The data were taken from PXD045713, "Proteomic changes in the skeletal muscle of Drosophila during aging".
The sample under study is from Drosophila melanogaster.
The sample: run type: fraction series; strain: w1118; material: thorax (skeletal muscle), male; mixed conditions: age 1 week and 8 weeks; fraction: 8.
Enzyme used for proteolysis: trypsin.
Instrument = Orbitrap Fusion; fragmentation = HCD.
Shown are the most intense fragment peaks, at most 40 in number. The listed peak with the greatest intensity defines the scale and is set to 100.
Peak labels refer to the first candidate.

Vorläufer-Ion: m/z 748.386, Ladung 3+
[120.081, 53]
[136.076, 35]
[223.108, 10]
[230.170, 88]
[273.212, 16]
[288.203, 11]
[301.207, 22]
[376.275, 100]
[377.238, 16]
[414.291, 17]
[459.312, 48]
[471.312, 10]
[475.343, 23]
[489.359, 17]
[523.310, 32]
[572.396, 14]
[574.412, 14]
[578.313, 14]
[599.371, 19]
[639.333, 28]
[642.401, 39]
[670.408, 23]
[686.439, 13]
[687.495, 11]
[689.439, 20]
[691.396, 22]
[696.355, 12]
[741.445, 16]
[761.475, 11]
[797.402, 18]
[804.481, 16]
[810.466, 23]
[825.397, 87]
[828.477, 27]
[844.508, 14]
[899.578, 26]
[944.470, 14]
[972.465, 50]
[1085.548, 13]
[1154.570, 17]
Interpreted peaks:
376.275,y1 +K[+229.1629]
523.310,y2 +M[+15.9949]
377.238,b1 +[+229.1629]-F
639.333,b3 +FD
696.355,b4 +G
825.397,b5 +E
972.465,b6 +F
1085.548,b7 +L
459.312,y2-CH4SO
572.396,y3-CH4SO
686.439,y4-CH4SO
844.508,y6-CH4SO
1154.570,b8-H2O
797.402,a5
944.470,a6
120.081,Imm-F
136.076,Imm-Y
230.170,intact tag
Best hit: [+229.1629]-FFDGEFLSYGTNIM[+15.9949]K[+229.1629], near certain, 99%
Modified residues: a TMT 6/10/11-plex tag on the N-terminus, oxidation on M14 and a TMT 6/10/11-plex tag on K15; Theoretical neutral mass: 2242.1386 Da; Bonds covered: 8 of 14; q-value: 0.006; Protein: Innexin inx1 (ogre, P27716); Location: 201-215; Protein's organism: Drosophila melanogaster; Observed mass: 2242.136 Da